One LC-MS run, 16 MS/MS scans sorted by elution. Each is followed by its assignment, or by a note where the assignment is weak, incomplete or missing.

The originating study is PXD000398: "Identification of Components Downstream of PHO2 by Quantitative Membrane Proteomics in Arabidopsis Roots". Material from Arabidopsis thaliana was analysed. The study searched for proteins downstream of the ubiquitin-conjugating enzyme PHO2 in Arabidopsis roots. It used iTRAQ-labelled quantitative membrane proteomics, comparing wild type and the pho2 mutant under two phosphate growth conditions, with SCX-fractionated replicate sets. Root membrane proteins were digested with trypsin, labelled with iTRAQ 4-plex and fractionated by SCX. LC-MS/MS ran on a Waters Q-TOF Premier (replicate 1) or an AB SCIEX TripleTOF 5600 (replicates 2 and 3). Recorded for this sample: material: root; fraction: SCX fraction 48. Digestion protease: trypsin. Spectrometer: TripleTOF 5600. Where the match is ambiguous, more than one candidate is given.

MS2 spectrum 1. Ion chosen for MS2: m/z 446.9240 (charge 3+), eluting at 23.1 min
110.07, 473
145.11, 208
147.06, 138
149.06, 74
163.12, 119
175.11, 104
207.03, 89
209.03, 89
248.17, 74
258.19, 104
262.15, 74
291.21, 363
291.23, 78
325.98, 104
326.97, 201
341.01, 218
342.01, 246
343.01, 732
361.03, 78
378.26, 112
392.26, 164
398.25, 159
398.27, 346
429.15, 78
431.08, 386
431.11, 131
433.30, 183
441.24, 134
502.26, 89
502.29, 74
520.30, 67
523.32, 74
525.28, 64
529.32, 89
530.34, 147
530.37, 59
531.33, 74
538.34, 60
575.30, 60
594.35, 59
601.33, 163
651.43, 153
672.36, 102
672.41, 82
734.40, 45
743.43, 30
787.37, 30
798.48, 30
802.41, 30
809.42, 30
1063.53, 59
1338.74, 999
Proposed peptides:
* [iTRAQ4plex]-ELDVAHPAAK[iTRAQ4plex] 90%
Calculated mass: 1337.7547 Da; Bond coverage: 6 of 9; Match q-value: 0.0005
Matched peaks: 145.11 -> tag ion | 291.21 -> y1 | 433.30 -> y3 | 441.24 -> parent-NH3+++ | 502.26 -> b3 | 530.34 -> y4 | 601.33 -> b4 | 672.36 -> b5 | 809.42 -> b6

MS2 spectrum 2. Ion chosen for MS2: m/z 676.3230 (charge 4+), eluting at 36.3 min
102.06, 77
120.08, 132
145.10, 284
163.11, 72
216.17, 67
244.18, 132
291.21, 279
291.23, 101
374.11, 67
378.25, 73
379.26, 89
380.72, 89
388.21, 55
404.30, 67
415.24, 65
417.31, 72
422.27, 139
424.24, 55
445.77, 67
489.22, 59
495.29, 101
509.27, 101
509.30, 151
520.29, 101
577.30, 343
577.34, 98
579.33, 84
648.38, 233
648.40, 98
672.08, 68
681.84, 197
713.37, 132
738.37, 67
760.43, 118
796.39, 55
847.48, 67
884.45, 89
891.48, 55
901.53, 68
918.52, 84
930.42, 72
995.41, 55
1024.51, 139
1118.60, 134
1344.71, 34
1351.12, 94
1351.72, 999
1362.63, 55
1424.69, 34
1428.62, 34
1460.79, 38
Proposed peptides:
* [iTRAQ4plex]-K[iTRAQ4plex]VEDSAAEEDIDGNGGNGFSMK[iTRAQ4plex] 90%
Calculated mass: 2701.2867 Da; Bond coverage: 10 of 21; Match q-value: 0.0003
Matched peaks: 380.72 -> b4++ | 415.24 -> b5-H2O++ | 417.31 -> b1 | 424.24 -> b5++ | 495.29 -> b7++ | 672.08 -> parent-NH3++++ | 681.84 -> b10++ | 713.37 -> y5 | 738.37 -> b11++ | 760.43 -> b4 | 847.48 -> b5 | 884.45 -> y7 | 918.52 -> b6 | 1118.60 -> b8

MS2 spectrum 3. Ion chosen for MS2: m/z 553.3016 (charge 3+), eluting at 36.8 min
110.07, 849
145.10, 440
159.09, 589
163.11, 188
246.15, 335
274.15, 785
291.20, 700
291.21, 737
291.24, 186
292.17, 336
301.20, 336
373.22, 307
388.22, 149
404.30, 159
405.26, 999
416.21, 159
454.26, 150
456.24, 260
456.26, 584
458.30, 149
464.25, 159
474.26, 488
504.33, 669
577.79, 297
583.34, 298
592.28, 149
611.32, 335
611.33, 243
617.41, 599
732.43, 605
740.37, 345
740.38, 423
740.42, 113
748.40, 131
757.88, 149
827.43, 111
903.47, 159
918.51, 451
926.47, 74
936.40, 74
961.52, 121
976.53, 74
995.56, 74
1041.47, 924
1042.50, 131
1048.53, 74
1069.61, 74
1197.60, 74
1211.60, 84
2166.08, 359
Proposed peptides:
* [iTRAQ4plex]-EVTHEWDLVNK[iTRAQ4plex] 99%
Calculated mass: 1656.8715 Da; Bond coverage: 10 of 10; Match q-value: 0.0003
Matched peaks: 246.15 -> a1 | 274.15 -> b1 | 291.21 -> y1 | 373.22 -> b2 | 405.26 -> y2 | 456.26 -> b3-H2O | 474.26 -> b3 | 504.33 -> y3 | 577.79 -> b8++ | 611.33 -> b4 | 617.41 -> y4 | 732.43 -> y5 | 740.37 -> b5 | 918.51 -> y6 | 926.47 -> b6 | 1041.47 -> b7

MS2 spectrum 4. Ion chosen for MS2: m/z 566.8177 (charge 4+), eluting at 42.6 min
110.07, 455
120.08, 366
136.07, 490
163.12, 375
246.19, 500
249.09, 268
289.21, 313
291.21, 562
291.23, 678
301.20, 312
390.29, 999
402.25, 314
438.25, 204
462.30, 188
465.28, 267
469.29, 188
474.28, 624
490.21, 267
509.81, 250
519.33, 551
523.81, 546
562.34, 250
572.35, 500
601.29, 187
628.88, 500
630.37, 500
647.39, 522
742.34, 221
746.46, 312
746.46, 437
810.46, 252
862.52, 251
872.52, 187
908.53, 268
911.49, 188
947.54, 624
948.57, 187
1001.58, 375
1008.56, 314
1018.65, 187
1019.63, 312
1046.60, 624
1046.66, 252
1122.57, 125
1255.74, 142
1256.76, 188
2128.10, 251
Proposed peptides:
* [iTRAQ4plex]-K[iTRAQ4plex]LTDGSGVPIPTYQEVK[iTRAQ4plex] 90%
Calculated mass: 2263.2789 Da; Bond coverage: 11 of 16; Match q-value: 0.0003
Matched peaks: 390.29 -> y2 | 402.25 -> b5++ | 465.28 -> b7-H2O++ | 474.28 -> b7++ | 519.33 -> y3 | 523.81 -> b8++ | 562.34 -> parent-H2O++++ | 572.35 -> b9++ | 628.88 -> b10++ | 630.37 -> y4-NH3 | 647.39 -> y4 | 746.46 -> b4 | 810.46 -> y5 | 872.52 -> b6-H2O | 911.49 -> y6 | 947.54 -> b7 | 1008.56 -> y7 | 1046.60 -> b8 | 1256.76 -> b10

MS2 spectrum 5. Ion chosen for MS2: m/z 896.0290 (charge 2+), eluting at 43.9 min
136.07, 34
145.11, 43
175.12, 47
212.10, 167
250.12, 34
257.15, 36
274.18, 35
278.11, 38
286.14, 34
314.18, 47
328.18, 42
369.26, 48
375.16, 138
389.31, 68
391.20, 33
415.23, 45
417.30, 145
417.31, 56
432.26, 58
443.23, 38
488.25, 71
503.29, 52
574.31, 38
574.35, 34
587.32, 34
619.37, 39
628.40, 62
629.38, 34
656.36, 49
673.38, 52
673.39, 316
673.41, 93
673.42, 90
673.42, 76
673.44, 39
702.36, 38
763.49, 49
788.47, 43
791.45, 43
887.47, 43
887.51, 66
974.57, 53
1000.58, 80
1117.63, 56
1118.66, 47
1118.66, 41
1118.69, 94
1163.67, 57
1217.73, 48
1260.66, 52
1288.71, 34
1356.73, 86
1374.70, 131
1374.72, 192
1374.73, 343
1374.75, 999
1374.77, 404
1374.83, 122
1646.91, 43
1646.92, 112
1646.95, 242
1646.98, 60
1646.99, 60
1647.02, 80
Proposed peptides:
* [iTRAQ4plex]-K[iTRAQ4plex]PNYLVDVAAGTVR 99%
Calculated mass: 1790.0294 Da; Bond coverage: 9 of 13; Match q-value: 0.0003
Matched peaks: 175.12 -> y1 | 274.18 -> y2 | 389.31 -> a1 | 415.23 -> y4-NH3 | 417.30 -> b1 | 432.26 -> y4 | 503.29 -> y5 | 628.40 -> b3 | 673.39 -> y7 | 791.45 -> b4 | 887.51 -> parent-NH3++ | 1000.58 -> y10 | 1118.66 -> b7 | 1217.73 -> b8 | 1260.66 -> y12-NH3 | 1356.73 -> y13-H2O | 1374.75 -> y13

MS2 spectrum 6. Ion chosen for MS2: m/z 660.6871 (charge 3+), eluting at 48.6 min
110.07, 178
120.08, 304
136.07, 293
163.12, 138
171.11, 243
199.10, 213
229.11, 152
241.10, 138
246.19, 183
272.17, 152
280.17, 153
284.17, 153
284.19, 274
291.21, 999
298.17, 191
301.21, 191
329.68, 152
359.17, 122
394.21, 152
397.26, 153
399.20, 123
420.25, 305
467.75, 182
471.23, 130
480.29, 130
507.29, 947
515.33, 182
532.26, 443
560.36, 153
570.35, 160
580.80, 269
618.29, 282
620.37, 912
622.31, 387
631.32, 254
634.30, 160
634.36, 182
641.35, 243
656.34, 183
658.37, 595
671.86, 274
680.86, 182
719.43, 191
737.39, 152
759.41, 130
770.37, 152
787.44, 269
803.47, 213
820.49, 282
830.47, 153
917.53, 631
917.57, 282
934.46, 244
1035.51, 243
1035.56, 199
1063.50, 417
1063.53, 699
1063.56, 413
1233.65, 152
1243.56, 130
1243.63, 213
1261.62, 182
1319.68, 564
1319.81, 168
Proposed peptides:
* [iTRAQ4plex]-RLEDEFEPTVLSEK[iTRAQ4plex] 99%
Calculated mass: 1979.0455 Da; Bond coverage: 12 of 13; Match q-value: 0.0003
Matched peaks: 120.08 -> F immonium | 272.17 -> b3++ | 291.21 -> y1 | 301.21 -> b1 | 329.68 -> b4++ | 394.21 -> b5++ | 420.25 -> y2 | 467.75 -> b6++ | 507.29 -> y3 | 532.26 -> b7++ | 620.37 -> y4 | 622.31 -> b9-H2O++ | 631.32 -> b9++ | 641.35 -> b4-NH3 | 658.37 -> b4 | 680.86 -> b10++ | 719.43 -> y5 | 737.39 -> b11++ | 770.37 -> b5-NH3 | 803.47 -> y6-NH3 | 820.49 -> y6 | 917.53 -> y7 | 934.46 -> b6 | 1063.50 -> b7 | 1261.62 -> b9

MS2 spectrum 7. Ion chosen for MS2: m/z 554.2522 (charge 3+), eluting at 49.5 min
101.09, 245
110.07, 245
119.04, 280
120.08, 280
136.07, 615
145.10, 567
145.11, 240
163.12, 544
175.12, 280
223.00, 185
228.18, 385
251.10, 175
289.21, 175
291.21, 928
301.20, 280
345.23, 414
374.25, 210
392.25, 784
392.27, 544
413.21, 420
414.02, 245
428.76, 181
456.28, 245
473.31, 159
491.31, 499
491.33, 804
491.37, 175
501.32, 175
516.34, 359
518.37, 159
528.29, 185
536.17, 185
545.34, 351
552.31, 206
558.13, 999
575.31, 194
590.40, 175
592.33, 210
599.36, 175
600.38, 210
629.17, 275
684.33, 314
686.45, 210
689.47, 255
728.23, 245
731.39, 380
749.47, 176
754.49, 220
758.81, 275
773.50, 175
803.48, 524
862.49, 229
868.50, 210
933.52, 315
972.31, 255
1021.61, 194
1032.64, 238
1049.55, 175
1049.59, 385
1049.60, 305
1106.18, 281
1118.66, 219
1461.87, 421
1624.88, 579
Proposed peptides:
* [iTRAQ4plex]-C[Methylthio]C[Methylthio]DAVEDIK[iTRAQ4plex]ER 99%
Calculated mass: 1659.7332 Da; Bond coverage: 6 of 10; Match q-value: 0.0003
Matched peaks: 175.12 -> y1 | 345.23 -> y4++ | 552.31 -> y8++ | 558.13 -> b3 | 629.17 -> b4 | 684.33 -> y10++ | 728.23 -> b5 | 933.52 -> y6 | 972.31 -> b7

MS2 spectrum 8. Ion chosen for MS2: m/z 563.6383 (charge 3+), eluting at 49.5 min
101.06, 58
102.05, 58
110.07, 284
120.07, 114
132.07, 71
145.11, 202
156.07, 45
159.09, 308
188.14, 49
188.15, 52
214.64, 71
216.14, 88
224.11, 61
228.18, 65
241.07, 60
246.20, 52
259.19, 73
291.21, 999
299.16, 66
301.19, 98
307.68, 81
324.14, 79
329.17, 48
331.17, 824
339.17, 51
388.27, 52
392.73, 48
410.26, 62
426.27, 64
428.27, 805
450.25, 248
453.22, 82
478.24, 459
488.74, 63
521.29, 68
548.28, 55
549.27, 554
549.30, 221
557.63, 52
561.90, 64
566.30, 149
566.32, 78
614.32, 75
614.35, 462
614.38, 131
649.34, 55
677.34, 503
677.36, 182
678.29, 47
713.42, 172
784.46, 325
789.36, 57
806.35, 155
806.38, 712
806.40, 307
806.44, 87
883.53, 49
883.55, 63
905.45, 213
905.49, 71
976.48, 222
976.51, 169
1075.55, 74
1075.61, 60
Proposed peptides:
* [iTRAQ4plex]-ADFAQEVAVWHK[iTRAQ4plex] 99%
Calculated mass: 1687.8926 Da; Bond coverage: 11 of 11; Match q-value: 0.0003
Matched peaks: 188.15 -> a1 | 214.64 -> y2++ | 216.14 -> b1 | 291.21 -> y1 | 299.16 -> y3-NH3++ | 307.68 -> y3++ | 324.14 -> internal-WH | 331.17 -> b2 | 392.73 -> y5++ | 428.27 -> y2 | 450.25 -> a3 | 478.24 -> b3 | 521.29 -> a4 | 549.27 -> b4 | 557.63 -> parent-H2O+++ | 614.35 -> y3 | 649.34 -> a5 | 677.34 -> b5 | 713.42 -> y4 | 784.46 -> y5 | 789.36 -> b6-NH3 | 806.38 -> b6 | 883.53 -> y6 | 905.45 -> b7 | 976.48 -> b8 | 1075.55 -> b9

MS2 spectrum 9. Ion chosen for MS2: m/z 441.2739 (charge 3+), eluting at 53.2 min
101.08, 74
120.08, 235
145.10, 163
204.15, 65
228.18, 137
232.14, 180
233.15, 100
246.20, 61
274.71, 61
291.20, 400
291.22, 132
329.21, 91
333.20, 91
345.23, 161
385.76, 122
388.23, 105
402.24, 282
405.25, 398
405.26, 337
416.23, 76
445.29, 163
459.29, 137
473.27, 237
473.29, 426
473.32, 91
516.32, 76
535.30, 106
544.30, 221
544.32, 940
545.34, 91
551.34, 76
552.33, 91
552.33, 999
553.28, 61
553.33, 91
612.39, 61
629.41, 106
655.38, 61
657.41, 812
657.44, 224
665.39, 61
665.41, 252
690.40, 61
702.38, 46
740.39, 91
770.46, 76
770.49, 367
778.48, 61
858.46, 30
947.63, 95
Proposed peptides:
* [iTRAQ4plex]-SLGAAIIFNK[iTRAQ4plex] 99%
Calculated mass: 1320.8009 Da; Bond coverage: 9 of 9; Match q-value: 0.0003
Matched peaks: 204.15 -> a1 | 232.14 -> b1 | 291.22 -> y1 | 345.23 -> b2 | 388.23 -> y2-NH3 | 402.24 -> b3 | 405.26 -> y2 | 445.29 -> a4 | 473.29 -> b4 | 516.32 -> a5 | 535.30 -> y3-NH3 | 544.32 -> b5 | 552.33 -> y3 | 657.41 -> b6 | 665.41 -> y4 | 770.49 -> b7

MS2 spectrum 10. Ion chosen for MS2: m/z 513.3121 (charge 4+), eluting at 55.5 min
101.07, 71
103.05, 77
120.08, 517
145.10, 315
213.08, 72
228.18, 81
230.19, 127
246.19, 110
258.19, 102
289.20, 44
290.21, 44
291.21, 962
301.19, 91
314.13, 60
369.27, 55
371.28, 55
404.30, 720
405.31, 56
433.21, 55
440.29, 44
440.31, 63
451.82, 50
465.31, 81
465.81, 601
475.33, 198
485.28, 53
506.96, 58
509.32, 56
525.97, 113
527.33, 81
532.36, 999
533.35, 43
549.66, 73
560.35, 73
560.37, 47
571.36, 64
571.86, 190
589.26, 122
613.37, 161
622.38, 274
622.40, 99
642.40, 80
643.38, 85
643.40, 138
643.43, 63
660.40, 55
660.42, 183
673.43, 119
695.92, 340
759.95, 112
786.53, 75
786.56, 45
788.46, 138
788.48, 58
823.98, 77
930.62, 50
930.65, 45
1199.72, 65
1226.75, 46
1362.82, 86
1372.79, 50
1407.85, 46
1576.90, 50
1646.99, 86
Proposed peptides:
* [iTRAQ4plex]-LLSSLK[iTRAQ4plex]PDTFQGAIK[iTRAQ4plex] 99%
Calculated mass: 2049.2199 Da; Bond coverage: 9 of 14; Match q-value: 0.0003
Matched peaks: 230.19 -> a1 | 291.21 -> y1 | 371.28 -> b2 | 404.30 -> y2 | 440.31 -> b3-H2O | 465.81 -> b6++ | 475.33 -> y3 | 485.28 -> internal-K[iTRAQ4plex]PD | 527.33 -> b4-H2O | 532.36 -> y4 | 560.35 -> internal-SSLK[iTRAQ4plex] | 571.86 -> b8++ | 589.26 -> internal-PDTFQ | 613.37 -> b9-H2O++ | 622.38 -> b9++ | 643.40 -> y5-NH3 | 660.42 -> y5 | 695.92 -> b10++ | 759.95 -> b11++ | 788.46 -> b12++ | 823.98 -> b13++ | 930.62 -> b6 | 1372.79 -> b10-H2O

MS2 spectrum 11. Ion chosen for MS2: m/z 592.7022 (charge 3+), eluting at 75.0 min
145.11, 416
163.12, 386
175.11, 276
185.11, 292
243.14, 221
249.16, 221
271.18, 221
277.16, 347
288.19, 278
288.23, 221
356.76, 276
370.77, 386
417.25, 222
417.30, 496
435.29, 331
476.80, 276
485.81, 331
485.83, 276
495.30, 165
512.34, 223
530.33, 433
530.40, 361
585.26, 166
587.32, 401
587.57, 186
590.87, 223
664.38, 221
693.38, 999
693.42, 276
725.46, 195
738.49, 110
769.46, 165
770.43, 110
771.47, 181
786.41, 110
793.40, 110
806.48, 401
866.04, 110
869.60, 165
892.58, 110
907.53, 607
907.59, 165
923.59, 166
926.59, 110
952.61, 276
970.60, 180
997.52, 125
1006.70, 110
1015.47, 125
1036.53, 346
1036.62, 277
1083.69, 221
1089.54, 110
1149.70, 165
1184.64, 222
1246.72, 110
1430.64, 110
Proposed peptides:
* [iTRAQ4plex]-K[iTRAQ4plex]LPLETIYLEIR 99%
Calculated mass: 1775.0800 Da; Bond coverage: 8 of 11; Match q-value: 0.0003
Matched peaks: 145.11 -> tag ion | 271.18 -> y2-NH3 | 277.16 -> internal-IY | 370.77 -> b4++ | 417.25 -> y3 | 417.30 -> b1 | 435.29 -> b5++ | 476.80 -> b6-H2O++ | 485.81 -> b6++ | 530.33 -> y4 | 530.40 -> b2 | 693.38 -> y5 | 806.48 -> y6 | 907.53 -> y7 | 952.61 -> b6-H2O | 970.60 -> b6 | 1083.69 -> b7 | 1246.72 -> y10

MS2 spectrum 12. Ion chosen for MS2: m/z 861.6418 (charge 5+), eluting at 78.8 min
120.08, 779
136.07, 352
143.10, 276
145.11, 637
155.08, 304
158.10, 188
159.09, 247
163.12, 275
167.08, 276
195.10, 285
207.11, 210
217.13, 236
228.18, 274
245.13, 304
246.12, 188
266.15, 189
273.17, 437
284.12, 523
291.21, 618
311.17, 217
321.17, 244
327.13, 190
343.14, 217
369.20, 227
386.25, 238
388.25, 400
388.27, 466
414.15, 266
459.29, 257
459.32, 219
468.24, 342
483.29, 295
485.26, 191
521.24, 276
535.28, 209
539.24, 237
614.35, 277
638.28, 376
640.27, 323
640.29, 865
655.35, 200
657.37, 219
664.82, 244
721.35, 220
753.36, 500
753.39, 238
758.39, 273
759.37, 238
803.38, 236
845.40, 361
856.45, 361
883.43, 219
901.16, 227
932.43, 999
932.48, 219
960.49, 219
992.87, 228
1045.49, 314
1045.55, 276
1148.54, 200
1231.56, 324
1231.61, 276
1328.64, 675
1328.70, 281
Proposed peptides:
* [iTRAQ4plex]-HADGDIPNDSLVQPSPSLPDK[iTRAQ4plex]EIEVVVSENLM[Oxidation]DAPK[iTRAQ4plex] 60%
* something else 40%
Matched peaks: 145.11 -> tag ion | 291.21 -> y1 | 388.27 -> y2 | 468.24 -> b3 | 640.29 -> b5 | 657.37 -> y5-CH4SO | 753.36 -> b6 | 901.16 -> y22+++
Further peaks fit a co-eluting peptide: [iTRAQ4plex]-QPIGTSAQTDK[iTRAQ4plex]DYK[iTRAQ4plex]EPPPAPFFEPGELSSWSFYR, 5+, precursor 861.84. Ions: 485.26 -> y3 | 845.40 -> y6 | 932.43 -> y7 | 1328.64 -> y11

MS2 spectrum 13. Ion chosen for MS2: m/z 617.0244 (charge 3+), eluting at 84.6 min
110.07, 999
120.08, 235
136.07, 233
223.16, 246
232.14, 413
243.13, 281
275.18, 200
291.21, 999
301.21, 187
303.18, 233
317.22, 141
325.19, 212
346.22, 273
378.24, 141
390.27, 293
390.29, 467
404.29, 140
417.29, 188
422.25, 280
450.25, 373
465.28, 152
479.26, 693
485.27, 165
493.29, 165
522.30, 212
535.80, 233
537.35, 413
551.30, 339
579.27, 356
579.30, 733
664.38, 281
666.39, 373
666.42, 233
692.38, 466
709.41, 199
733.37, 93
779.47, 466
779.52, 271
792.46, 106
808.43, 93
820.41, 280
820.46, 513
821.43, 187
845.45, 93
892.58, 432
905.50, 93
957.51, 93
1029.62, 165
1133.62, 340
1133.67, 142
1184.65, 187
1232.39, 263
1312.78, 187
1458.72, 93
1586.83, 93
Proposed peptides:
* [iTRAQ4plex]-SAFELQHLLEFVK[iTRAQ4plex] 99%
Calculated mass: 1848.0389 Da; Bond coverage: 10 of 12; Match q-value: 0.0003
Matched peaks: 275.18 -> a2 | 291.21 -> y1 | 303.18 -> b2 | 325.19 -> y4-NH3++ | 390.29 -> y2 | 422.25 -> a3 | 450.25 -> b3 | 479.26 -> b7++ | 535.80 -> b8++ | 537.35 -> y3 | 664.38 -> a5 | 666.39 -> y4 | 692.38 -> b5 | 779.47 -> y5 | 957.51 -> b7 | 1029.62 -> y7

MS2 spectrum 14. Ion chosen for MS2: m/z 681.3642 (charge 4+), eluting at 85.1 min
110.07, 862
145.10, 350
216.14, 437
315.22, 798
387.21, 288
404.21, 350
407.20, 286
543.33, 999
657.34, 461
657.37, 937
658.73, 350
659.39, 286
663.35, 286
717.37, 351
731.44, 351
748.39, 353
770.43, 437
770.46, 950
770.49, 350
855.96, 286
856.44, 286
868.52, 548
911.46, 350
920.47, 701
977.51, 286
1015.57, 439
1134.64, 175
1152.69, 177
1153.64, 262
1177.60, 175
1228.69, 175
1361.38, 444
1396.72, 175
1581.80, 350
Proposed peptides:
* [iTRAQ4plex]-AVLDNILEESVDQHFHTLIQTR 90%
Calculated mass: 2721.4208 Da; Bond coverage: 7 of 21; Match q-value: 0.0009
Matched peaks: 110.07 -> H immonium | 315.22 -> b2 | 543.33 -> b4 | 657.37 -> b5 | 731.44 -> y6 | 770.46 -> b6 | 911.46 -> y15-H2O++ | 1015.57 -> y8 | 1581.80 -> y13

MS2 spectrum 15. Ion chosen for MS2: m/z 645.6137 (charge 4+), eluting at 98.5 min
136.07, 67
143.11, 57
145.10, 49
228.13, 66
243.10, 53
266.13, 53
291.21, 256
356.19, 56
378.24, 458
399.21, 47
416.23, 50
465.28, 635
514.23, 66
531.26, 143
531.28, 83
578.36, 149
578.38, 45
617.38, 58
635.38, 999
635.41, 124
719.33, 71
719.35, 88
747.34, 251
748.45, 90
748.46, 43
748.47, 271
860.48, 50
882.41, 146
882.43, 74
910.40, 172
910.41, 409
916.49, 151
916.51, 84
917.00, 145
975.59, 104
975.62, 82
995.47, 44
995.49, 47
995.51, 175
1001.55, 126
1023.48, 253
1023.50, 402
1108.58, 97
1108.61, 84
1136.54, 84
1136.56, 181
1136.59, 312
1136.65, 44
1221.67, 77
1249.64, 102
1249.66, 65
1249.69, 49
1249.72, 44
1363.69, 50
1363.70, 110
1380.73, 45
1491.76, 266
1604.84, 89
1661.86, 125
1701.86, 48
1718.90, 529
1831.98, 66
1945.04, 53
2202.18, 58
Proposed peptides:
* [iTRAQ4plex]-RDDSEYLLLNQLGGILGLSSK[iTRAQ4plex] 99%
Calculated mass: 2578.4210 Da; Bond coverage: 18 of 20; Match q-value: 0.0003
Matched peaks: 266.13 -> b3++ | 291.21 -> y1 | 378.24 -> y2 | 399.21 -> b2-NH3 | 416.23 -> b2 | 465.28 -> y3 | 514.23 -> b3-NH3 | 531.26 -> b3 | 578.36 -> y4 | 617.38 -> y5-H2O | 635.38 -> y5 | 747.34 -> b5 | 748.47 -> y6 | 860.48 -> parent+++ | 882.41 -> a6 | 910.40 -> b6 | 916.49 -> b15++ | 975.59 -> y9 | 995.49 -> a7 | 1001.55 -> b17++ | 1023.48 -> b7 | 1108.58 -> a8 | 1136.56 -> b8 | 1136.59 -> b20-NH3++ | 1249.66 -> b9 | 1363.70 -> b10 | 1491.76 -> b11 | 1604.84 -> b12 | 1661.86 -> b13 | 1701.86 -> b14-NH3 | 1718.90 -> b14 | 1831.98 -> b15 | 1945.04 -> b16 | 2202.18 -> b19

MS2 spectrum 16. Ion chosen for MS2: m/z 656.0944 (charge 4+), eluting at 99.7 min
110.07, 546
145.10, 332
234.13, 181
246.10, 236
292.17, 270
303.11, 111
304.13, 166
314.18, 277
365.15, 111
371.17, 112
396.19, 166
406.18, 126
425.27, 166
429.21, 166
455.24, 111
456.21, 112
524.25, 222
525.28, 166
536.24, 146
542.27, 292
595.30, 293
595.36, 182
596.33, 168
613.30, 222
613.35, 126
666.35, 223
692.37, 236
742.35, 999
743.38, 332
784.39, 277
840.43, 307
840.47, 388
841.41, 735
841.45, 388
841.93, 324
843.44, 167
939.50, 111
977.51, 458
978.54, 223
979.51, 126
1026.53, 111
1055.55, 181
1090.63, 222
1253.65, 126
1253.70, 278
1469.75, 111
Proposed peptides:
* [iTRAQ4plex]-FYSAEVVDALEYIHNMGLIHR 90%
Calculated mass: 2620.3230 Da; Bond coverage: 9 of 20; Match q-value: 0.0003
Matched peaks: 110.07 -> H immonium | 303.11 -> internal-NMG | 425.27 -> y3 | 455.24 -> b2 | 524.25 -> b3-H2O | 542.27 -> b3 | 595.30 -> b4-H2O | 595.36 -> y5 | 613.30 -> b4 | 742.35 -> b5 | 841.41 -> b6 | 977.51 -> y8 | 1253.65 -> y10